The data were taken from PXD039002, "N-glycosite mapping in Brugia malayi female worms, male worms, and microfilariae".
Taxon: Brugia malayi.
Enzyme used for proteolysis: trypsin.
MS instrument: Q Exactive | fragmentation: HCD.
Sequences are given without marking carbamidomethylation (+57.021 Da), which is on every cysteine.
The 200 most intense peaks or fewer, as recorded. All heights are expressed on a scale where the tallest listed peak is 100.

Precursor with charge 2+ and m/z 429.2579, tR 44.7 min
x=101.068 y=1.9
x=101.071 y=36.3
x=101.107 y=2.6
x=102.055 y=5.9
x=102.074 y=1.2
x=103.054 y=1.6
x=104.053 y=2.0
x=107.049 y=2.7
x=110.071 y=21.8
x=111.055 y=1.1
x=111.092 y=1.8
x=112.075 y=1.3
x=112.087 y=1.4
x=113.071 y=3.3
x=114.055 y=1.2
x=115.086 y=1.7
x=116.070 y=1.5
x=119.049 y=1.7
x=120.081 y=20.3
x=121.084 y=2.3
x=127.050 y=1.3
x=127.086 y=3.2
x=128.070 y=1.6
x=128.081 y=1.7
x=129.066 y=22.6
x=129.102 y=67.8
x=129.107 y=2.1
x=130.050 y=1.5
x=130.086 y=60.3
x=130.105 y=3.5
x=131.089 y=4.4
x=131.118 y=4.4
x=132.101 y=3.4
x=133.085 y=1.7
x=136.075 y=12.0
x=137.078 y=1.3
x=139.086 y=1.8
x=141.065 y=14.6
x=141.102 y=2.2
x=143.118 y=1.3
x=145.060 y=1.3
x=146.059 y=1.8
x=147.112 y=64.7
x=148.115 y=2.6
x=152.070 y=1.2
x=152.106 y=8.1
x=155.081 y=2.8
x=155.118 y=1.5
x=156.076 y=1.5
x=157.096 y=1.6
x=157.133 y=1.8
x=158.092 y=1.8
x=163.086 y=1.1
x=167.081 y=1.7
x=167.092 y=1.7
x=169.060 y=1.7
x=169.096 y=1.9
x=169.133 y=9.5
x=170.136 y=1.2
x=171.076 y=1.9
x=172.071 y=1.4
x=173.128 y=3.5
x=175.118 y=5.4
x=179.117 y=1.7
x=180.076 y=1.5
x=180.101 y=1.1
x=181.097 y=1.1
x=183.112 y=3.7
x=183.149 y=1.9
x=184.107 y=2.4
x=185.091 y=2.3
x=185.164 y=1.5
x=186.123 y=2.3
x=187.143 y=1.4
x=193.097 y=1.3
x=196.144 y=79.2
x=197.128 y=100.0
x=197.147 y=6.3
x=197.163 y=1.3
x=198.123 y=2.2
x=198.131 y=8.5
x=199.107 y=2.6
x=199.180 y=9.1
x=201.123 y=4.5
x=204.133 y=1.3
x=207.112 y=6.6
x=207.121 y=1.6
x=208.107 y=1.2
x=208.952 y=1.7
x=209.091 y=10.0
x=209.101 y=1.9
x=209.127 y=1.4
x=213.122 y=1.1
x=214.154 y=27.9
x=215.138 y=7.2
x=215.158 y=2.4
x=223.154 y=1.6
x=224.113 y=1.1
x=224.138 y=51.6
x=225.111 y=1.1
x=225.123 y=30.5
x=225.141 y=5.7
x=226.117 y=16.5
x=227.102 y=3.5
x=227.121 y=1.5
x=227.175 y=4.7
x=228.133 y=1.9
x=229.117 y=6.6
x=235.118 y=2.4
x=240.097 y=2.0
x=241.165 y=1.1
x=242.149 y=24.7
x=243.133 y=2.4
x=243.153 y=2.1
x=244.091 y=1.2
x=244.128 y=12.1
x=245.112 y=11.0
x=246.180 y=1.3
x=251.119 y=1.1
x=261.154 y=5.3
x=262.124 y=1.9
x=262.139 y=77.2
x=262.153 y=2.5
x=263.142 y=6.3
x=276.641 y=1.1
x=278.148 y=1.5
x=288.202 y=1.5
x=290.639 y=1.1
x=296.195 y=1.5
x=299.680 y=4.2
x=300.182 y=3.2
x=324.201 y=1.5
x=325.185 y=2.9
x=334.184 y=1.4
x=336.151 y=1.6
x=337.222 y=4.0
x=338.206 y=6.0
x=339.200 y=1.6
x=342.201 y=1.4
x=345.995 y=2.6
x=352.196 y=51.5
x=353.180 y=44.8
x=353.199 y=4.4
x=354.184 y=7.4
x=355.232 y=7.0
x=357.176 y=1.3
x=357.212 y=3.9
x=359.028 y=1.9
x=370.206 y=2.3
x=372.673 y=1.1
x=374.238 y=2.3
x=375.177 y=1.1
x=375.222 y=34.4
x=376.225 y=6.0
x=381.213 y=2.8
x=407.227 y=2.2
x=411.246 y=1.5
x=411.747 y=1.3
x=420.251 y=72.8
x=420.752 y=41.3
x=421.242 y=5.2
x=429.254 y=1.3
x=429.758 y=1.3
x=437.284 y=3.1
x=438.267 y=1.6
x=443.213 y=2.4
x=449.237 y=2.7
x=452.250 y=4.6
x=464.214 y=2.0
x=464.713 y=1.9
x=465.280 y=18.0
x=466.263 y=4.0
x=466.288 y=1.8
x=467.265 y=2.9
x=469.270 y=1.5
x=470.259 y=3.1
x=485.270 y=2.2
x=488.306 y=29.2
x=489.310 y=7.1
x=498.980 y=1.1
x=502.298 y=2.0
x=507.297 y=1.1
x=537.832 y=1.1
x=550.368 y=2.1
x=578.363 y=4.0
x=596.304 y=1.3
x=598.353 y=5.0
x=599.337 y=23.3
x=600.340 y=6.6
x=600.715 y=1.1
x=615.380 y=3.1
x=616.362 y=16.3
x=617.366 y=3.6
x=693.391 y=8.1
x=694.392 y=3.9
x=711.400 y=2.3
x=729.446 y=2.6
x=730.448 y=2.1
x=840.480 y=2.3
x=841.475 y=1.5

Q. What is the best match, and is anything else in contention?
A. QLQLLDK
Certainty: secure
Lower-ranked matches: none

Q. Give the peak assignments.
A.
147.112,y1
262.139,y2
375.222,y3
488.306,y4
616.362,y5
729.446,y6
242.149,b2
370.206,b3
711.400,b6
129.102,y1-18
130.086,y1-17
244.128,y2-18
245.112,y2-17
357.212,y3-18
598.353,y5-18
599.337,y5-17
299.680,y5-18^2
224.138,b2-18
225.123,b2-17
352.196,b3-18
353.180,b3-17
465.280,b4-18
466.263,b4-17
578.363,b5-18
693.391,b6-18
101.071,a1
214.154,a2
420.251,precursor-18^2
429.254,precursor^2
199.180,internal-LL-28
201.123,internal-LD-28
227.175,internal-LL
229.117,internal-LD
342.201,internal-LLD
355.232,internal-LQL
470.259,internal-QLLD
101.107,imm(K)
102.074,a1+i
131.089,y1-17+i
148.115,y1+i
215.158,a2+i
225.141,b2-18+i
243.153,b2+i
263.142,y2+i
300.182,y5-18^2+i
353.199,b3-18+i
354.184,b3-17+i
376.225,y3+i
420.752,precursor-18^2+i
429.758,precursor^2+i
466.288,b4-18+i
489.310,y4+i
600.340,y5-17+i
617.366,y5+i
694.392,b6-18+i
730.448,y6+i

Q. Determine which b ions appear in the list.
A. b2, b3 and b6.

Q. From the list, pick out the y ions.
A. y1, y2, y3, y4, y5 and y6.

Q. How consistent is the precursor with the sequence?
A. Calculated m/z 429.2582 implies an error of -0.7 ppm.